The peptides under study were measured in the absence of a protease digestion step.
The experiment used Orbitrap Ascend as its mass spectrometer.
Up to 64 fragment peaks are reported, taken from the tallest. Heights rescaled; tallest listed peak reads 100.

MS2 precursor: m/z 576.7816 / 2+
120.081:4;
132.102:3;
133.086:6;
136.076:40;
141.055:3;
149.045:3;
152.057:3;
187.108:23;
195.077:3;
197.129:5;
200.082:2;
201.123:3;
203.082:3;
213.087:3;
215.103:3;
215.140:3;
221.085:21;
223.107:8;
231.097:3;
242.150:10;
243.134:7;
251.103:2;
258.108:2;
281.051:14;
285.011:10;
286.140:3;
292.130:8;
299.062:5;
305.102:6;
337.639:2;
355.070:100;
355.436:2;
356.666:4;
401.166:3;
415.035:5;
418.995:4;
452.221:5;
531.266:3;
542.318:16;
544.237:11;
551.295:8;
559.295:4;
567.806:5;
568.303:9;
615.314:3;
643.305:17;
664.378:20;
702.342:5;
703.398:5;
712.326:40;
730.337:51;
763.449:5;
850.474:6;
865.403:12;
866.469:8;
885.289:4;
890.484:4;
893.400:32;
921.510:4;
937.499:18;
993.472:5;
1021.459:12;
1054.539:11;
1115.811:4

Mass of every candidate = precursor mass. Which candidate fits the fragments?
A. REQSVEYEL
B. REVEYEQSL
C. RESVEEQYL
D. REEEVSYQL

Candidate D, REEEVSYQL.

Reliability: 98%
Peak assignments: 132.10 -> y1 | 136.08 -> Imm-Y | 242.15 -> y2-H2O | 243.13 -> y2-NH3 | 356.67 -> b6-H2O^2 | 544.24 -> b4 | 615.31 -> a5 | 643.31 -> b5 | 702.34 -> a6 | 712.33 -> b6-H2O | 730.34 -> b6 | 865.40 -> a7 | 893.40 -> b7 | 1021.46 -> b8